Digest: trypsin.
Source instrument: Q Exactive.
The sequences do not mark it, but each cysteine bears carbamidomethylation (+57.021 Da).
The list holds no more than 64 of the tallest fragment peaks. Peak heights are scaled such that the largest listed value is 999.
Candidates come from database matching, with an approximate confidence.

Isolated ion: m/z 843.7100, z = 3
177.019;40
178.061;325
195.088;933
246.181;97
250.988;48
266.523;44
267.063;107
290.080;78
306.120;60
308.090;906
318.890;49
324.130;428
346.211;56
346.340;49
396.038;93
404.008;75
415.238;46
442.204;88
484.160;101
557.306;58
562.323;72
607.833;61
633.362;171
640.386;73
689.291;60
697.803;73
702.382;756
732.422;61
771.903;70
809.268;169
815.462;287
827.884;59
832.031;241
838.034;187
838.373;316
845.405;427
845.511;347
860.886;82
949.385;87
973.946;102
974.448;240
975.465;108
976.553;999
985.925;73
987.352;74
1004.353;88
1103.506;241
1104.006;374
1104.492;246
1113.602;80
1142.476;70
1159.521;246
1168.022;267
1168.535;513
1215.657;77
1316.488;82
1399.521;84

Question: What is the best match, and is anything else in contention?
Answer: GHECVDCEAQETHPFVATSQVK - 99%

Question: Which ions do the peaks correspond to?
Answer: 246.181 is y2; 562.323 is y5; 633.362 is y6; 732.422 is y7; 976.553 is y9; 1113.602 is y10; 557.306 is y10^2; 607.833 is y11^2; 771.903 is y14^2; 973.946 is y17^2; 1103.506 is y19^2; 1168.022 is y20^2; 195.088 is b2; 324.130 is b3; 484.160 is b4; 1142.476 is b20^2; 1159.521 is y20-17^2; 306.120 is b3-18; 838.034 is p-17^3; 415.238 is internal PFVA; 838.373 is p-17^3 iso1; 1104.006 is y19^2 iso1

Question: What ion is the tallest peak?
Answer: The peak at m/z 976.553 is assigned to y9, which represents the last 9 residues (PFVATSQVK), charge 1+.

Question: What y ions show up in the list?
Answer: y2, y5, y6, y7, y9, y10, y11, y14, y17, y19 and y20.

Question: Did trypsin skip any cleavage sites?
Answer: There are none.